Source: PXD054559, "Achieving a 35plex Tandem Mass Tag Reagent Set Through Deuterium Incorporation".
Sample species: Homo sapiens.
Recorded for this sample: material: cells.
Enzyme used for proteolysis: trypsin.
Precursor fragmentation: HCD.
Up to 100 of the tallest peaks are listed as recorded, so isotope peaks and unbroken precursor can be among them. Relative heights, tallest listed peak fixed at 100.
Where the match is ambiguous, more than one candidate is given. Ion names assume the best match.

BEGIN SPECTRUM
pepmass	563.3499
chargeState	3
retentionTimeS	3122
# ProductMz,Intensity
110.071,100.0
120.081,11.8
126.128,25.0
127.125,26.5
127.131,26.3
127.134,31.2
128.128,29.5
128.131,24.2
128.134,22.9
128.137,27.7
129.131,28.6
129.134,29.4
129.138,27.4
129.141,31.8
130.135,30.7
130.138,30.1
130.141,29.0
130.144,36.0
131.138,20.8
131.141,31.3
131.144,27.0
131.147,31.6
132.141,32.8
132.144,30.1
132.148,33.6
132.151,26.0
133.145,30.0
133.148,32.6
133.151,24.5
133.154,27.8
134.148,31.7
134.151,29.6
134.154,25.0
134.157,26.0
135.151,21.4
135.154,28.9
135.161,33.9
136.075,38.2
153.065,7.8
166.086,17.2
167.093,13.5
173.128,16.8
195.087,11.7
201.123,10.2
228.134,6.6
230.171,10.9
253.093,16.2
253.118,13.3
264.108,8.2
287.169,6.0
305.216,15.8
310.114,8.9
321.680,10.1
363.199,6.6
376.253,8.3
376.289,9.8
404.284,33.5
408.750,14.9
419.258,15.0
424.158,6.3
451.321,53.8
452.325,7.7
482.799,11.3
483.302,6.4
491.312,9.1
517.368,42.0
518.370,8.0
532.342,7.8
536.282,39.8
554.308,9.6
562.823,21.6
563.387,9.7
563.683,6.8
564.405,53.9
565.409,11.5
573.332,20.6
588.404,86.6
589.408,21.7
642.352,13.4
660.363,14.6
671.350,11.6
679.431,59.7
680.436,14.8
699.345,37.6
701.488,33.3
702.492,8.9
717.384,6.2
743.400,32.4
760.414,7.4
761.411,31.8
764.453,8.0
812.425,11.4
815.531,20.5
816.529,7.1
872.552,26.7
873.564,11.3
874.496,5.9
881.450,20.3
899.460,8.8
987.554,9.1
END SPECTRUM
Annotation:
451.321 y1
679.431 y3
408.750 y4²⁺
987.554 y6
404.284 b1
517.368 b2
588.404 b3
701.488 b4
815.531 b5
872.552 b6
554.308 b8-NH3²⁺
376.289 a1
167.093 int. GH-CO
195.087 int. GH
228.134 int. IN
253.093 int. HD
310.114 int. GHD
424.158 int. NGHD
110.071 imm(H)
305.216 whole tag
126.128 reporter
127.125 reporter
127.131 reporter
127.134 reporter
128.128 reporter
128.131 reporter
128.134 reporter
128.137 reporter
129.131 reporter
129.134 reporter
129.138 reporter
129.141 reporter
130.135 reporter
130.138 reporter
130.141 reporter
130.144 reporter
131.138 reporter
131.141 reporter
131.144 reporter
131.147 reporter
132.141 reporter
132.144 reporter
132.148 reporter
132.151 reporter
133.145 reporter
133.148 reporter
133.151 reporter
133.154 reporter
134.148 reporter
134.151 reporter
134.154 reporter
134.157 reporter
135.151 reporter
135.154 reporter
135.161 reporter
452.325 y1 13C
518.370 b2 13C
589.408 b3 13C
680.436 y3 13C
702.492 b4 13C
816.529 b5 13C
Assignment: (tmtpro)-VLAINGHDLK(tmtpro) [confident, 99%]
Calculated mass: 1687.0278 Da
Precursor mass error: +0.1 ppm
Backbone bonds with an ion: 8 of 9
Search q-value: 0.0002
From protein: Ligand of Numb protein X 2 (LNX2, Q8N448)
Residues: 387-396
Organism: Homo sapiens